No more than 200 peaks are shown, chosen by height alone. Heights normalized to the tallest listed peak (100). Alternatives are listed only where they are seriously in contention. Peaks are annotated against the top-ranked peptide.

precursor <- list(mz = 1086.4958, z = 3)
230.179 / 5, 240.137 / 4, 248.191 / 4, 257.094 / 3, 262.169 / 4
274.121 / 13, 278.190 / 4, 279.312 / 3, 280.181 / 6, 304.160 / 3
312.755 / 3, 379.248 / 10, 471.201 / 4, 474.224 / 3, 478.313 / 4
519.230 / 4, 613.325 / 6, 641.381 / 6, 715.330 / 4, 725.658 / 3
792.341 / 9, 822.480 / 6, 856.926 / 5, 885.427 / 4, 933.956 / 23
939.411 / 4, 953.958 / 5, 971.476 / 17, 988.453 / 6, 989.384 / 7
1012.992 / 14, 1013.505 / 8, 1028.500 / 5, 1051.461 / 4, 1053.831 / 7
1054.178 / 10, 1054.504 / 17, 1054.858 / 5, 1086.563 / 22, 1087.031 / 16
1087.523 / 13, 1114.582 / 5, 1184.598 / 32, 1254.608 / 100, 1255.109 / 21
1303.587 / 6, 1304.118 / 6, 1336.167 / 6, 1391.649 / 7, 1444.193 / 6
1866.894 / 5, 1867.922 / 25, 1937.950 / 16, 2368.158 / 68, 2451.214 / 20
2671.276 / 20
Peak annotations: y2 at 304.160 | y9 at 971.476 | y12 at 1254.608 | y13 at 1391.649 | y16^2+ at 856.926 | y17^2+ at 885.427 | y18 at 1866.894 | y18^2+ at 933.956 | y19 at 1937.950 | y20^2+ at 1012.992 | y23 at 2368.158 | y23^2+ at 1184.598 | y25^2+ at 1303.587 | b2 at 274.121 | y24-H3PO4 at 2451.214 | y26-H3PO4 at 2671.276 | y26-H3PO4^2+ at 1336.167 | b4-H2O at 471.201 | b7-H3PO4 at 792.341 | b9-H3PO4 at 988.453 | prec-H3PO4^3+ at 1053.831
Possible peptides:
1) LC(cam)SQYGT(ph)PVFSAPGHALHPGEPALGEAEER | medium
2) LC(cam)S(ph)QYGTPVFSAPGHALHPGEPALGEAEER | very low
Too few site-determining ions to place the modification firmly.
Source protein: Microtubule-associated protein 1A (MAP1A, P78559) | Position in protein: 954-983 | Species: Homo sapiens

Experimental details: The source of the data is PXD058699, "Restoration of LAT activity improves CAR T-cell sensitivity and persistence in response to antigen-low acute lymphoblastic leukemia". Origin (species): Homo sapiens. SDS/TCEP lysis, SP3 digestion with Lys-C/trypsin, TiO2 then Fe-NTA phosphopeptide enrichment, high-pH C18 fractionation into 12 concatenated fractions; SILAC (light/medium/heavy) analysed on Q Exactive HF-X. Protein cleavage by trypsin. Instrument of acquisition: Q Exactive HF-X. Processing: isotope clusters collapsed and converted to charge 1; other peaks left as measured.